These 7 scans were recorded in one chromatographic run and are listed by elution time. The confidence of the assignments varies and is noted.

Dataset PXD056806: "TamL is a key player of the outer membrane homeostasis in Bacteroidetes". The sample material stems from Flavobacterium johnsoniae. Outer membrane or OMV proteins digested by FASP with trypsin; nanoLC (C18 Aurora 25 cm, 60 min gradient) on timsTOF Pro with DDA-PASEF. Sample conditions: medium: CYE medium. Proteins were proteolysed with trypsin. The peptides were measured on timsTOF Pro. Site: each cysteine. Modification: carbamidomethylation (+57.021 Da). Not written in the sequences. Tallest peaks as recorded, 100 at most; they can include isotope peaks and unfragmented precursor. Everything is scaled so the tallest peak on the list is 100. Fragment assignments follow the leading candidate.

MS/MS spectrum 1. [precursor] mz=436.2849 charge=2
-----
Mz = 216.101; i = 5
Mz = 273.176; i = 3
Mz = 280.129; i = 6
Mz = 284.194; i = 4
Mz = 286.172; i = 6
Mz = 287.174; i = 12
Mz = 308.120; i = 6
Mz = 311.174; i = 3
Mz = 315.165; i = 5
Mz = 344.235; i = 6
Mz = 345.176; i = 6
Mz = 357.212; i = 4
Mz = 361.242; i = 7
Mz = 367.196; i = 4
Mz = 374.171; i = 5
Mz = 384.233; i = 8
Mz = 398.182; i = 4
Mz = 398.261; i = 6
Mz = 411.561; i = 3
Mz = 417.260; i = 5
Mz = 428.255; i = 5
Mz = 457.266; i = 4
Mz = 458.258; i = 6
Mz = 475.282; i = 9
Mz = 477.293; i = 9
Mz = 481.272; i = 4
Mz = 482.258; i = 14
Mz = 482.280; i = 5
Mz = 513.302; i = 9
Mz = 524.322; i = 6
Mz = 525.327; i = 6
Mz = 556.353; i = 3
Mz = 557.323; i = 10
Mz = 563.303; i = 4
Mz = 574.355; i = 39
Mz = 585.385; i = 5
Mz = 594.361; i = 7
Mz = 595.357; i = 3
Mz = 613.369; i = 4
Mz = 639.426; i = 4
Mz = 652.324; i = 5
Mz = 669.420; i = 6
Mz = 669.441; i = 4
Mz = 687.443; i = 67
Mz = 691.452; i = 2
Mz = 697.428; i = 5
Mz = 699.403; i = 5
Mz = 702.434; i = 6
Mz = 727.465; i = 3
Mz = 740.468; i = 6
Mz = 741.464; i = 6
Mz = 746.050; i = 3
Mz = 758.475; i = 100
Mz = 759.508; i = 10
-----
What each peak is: 361.242 [y3+ +TLK]; 475.282 [y4+ +N]; 574.355 [y5+ +V]; 687.443 [y6+ +L]; 758.475 [y7+ +A]; 458.258 [y4-NH3+]; 556.353 [y5-H2O+]; 557.323 [y5-NH3+]; 669.420 [y6-H2O+]; 740.468 [y7-H2O+]; 741.464 [y7-NH3+]; 594.361 [b6-H2O+]; 284.194 [int. ALV]; 315.165 [int. VNT]
Ranking: {"IALVNTLK": 0.95}
Mass error: +1.6 ppm; Matched intensity: 56%; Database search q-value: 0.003; Observed mass: 870.555 Da

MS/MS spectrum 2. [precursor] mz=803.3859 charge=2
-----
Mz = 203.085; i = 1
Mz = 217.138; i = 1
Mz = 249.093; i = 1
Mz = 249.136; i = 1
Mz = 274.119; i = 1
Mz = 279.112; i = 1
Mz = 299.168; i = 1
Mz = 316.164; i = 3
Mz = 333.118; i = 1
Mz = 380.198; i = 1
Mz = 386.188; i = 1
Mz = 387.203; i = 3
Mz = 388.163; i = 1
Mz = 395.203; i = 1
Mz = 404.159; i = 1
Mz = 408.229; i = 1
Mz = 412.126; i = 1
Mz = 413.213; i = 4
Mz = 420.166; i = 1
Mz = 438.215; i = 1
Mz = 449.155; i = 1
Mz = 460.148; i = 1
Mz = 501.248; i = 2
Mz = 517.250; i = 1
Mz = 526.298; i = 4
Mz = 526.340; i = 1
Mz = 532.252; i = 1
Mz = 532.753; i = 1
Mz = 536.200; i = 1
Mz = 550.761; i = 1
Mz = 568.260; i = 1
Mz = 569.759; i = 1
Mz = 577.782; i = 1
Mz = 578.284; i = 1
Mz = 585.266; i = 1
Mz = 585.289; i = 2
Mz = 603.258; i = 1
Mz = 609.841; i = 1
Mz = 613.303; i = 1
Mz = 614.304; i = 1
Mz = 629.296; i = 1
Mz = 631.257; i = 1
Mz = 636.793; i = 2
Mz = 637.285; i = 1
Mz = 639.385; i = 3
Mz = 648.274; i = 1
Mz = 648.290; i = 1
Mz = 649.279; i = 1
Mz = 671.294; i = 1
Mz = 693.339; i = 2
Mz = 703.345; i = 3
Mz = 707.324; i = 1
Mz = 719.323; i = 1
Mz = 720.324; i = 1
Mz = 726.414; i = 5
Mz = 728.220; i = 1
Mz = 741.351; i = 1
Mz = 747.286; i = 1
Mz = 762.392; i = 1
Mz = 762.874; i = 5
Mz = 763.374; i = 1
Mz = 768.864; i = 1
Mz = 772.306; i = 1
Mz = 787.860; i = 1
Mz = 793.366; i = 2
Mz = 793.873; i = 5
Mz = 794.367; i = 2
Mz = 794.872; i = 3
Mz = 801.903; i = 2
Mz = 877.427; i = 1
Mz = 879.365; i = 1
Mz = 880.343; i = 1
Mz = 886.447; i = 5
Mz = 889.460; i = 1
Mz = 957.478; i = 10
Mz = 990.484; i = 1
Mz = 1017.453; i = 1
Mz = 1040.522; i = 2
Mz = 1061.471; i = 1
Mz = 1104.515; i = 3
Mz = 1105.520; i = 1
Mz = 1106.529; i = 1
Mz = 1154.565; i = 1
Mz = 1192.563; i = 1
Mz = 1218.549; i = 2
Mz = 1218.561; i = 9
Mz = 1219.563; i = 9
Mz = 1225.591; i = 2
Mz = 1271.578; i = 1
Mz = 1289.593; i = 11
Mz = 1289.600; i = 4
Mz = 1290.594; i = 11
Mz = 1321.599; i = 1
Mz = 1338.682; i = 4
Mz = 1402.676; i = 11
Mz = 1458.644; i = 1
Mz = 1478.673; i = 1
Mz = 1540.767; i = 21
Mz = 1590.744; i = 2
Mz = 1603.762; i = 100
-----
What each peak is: no ion series assigned
Ranking: unidentified
Observed mass: 1604.757 Da
Some peaks fit a peptide that may have been co-isolated: AMLANM(ox)ACSLIEHK (2+, m/z 802.88): 203.085 [b2+]; 387.203 [b4+]; 413.213 [y3+]; 501.248 [b5+]; 526.298 [y4+]; 639.385 [y5+]; 719.323 [b7+]; 726.414 [y6+]; 886.447 [y7+]; 957.478 [y8+]; 1104.515 [y9+]; 1218.561 [y10+]; 1289.600 [y11+]; 1321.599 [b12+]; 1402.676 [y12+]

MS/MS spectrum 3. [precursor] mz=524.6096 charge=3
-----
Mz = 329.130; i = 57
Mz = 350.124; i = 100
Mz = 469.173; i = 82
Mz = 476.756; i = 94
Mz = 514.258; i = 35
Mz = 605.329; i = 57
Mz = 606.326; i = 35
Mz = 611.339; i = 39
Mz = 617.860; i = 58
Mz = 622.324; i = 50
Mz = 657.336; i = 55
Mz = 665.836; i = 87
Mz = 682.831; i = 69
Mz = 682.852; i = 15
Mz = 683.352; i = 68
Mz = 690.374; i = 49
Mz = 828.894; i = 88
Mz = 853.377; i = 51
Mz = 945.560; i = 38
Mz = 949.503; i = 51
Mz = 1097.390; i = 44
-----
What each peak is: 605.329 [y5+]; 949.503 [y8+ +DKT]; 622.324 [y10++ +FF]; 665.836 [y11++ +S]; 606.326 [y5+ isotope]
Ranking: {"IQSFFDKTTLESR": 0.80}
Observed mass: 1570.807 Da

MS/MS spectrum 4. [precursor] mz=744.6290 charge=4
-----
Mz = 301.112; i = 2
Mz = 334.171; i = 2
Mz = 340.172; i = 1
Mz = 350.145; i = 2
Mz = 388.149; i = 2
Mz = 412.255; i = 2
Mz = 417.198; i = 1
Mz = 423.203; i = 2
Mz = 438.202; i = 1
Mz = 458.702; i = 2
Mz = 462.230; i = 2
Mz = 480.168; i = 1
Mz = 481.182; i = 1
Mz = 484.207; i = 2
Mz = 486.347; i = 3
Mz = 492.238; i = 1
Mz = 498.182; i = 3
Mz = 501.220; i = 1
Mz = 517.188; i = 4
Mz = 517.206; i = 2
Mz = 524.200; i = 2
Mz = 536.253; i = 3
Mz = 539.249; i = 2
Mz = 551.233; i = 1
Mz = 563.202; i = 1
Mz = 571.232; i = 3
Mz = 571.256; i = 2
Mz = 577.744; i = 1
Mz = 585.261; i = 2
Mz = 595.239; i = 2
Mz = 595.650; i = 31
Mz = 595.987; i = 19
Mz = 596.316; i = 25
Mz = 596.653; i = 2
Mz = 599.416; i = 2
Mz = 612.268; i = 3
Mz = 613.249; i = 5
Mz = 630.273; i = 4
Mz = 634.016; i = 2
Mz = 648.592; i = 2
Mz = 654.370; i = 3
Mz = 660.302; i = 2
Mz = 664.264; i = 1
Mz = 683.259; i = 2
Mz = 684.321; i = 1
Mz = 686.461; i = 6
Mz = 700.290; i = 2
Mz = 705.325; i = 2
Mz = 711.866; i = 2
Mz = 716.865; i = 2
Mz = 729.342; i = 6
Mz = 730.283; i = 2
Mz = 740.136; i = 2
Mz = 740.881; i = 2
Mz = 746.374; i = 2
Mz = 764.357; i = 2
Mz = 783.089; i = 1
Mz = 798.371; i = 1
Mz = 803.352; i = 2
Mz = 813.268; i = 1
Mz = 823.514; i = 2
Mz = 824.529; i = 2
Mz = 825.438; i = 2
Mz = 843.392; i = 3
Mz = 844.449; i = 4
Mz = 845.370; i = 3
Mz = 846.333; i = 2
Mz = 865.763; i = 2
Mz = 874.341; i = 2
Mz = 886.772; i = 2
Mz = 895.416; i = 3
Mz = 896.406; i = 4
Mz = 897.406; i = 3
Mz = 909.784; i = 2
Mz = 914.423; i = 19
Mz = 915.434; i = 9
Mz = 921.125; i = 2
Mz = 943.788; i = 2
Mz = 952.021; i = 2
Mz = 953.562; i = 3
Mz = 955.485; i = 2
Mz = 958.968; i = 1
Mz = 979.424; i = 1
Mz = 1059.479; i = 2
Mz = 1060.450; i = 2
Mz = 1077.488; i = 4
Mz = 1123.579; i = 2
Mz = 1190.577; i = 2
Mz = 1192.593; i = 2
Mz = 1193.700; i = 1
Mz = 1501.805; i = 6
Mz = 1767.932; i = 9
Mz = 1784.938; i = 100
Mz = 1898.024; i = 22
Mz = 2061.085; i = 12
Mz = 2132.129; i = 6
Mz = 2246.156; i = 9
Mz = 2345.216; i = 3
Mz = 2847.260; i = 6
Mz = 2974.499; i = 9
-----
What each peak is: no ion series assigned
Ranking: unassigned
Observed mass: 2974.487 Da

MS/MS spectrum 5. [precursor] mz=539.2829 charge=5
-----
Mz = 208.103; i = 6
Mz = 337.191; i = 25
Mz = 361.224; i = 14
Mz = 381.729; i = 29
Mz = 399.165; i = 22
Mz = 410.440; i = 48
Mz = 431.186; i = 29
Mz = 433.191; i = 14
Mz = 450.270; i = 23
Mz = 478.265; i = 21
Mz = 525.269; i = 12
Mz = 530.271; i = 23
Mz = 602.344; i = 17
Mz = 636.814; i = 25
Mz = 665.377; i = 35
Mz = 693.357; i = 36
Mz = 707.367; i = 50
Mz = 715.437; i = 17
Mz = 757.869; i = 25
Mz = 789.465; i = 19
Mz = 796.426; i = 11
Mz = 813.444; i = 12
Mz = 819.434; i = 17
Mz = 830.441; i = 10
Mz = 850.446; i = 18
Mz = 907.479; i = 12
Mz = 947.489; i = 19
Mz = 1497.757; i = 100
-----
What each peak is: no ion series assigned
Ranking: no peptide assigned
Observed mass: 2691.378 Da

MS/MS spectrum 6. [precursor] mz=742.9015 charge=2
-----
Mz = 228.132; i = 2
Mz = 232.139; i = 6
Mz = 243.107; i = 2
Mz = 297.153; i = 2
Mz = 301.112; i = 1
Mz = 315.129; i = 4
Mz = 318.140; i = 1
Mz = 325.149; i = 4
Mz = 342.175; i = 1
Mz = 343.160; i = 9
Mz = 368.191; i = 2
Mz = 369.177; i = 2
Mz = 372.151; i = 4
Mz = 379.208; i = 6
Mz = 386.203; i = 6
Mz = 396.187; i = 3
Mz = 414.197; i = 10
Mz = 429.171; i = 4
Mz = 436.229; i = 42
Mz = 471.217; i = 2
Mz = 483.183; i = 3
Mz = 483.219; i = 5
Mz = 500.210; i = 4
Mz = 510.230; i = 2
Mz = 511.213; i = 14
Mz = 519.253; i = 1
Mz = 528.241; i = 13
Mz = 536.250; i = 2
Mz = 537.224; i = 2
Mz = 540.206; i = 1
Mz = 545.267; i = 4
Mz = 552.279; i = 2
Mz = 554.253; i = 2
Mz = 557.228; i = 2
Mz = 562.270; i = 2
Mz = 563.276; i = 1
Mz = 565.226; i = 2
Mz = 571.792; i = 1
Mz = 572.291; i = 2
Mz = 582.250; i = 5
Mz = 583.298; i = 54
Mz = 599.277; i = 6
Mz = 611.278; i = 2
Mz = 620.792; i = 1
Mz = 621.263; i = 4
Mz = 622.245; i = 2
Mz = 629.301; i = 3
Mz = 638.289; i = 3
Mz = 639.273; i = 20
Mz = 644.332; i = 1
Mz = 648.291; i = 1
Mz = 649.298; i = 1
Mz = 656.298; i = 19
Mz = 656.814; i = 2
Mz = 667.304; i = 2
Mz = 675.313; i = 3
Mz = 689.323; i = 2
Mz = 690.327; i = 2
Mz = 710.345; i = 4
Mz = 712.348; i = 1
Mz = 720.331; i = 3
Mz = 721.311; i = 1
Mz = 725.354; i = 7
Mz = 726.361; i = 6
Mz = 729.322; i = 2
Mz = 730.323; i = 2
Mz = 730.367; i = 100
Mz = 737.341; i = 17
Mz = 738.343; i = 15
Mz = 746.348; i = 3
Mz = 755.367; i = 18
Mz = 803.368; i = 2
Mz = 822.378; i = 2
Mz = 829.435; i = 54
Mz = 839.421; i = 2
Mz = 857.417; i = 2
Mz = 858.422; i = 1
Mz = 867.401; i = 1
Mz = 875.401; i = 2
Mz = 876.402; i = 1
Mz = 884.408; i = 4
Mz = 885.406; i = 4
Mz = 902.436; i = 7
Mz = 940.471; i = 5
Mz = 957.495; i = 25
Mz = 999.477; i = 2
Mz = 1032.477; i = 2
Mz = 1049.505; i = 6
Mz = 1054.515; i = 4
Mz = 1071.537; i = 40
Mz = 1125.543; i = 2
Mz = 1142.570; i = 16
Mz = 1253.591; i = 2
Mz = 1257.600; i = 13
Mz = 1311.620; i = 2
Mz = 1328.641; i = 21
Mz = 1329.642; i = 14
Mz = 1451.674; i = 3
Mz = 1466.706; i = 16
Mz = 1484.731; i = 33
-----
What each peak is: no ion series assigned
Ranking: no reliable match
Observed mass: 1483.788 Da
Some peaks fit a peptide that may have been co-isolated: GVADANQVFFGFGR (2+, m/z 742.87): 228.132 [b3+]; 232.139 [y2+]; 343.160 [b4+]; 379.208 [y3+]; 414.197 [b5+]; 436.229 [y4+]; 528.241 [b6+]; 583.298 [y5+]; 656.298 [b7+]; 730.367 [y6+]; 755.367 [b8+]; 829.435 [y7+]; 902.436 [b9+]; 957.495 [y8+]; 1049.505 [b10+]; 1071.537 [y9+]; 1142.570 [y10+]; 1253.591 [b12+]; 1257.600 [y11+]; 1328.641 [y12+]

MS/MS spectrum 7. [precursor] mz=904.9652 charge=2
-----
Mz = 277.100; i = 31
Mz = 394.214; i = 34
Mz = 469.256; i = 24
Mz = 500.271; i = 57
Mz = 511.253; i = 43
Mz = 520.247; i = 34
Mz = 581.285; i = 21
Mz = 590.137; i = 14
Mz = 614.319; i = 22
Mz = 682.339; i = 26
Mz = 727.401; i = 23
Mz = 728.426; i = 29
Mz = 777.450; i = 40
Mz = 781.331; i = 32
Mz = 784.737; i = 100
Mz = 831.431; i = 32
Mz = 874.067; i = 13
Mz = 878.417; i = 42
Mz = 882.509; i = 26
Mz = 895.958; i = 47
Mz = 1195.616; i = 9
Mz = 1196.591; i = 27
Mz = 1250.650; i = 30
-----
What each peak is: no ion series assigned
Ranking: unknown
Observed mass: 1807.916 Da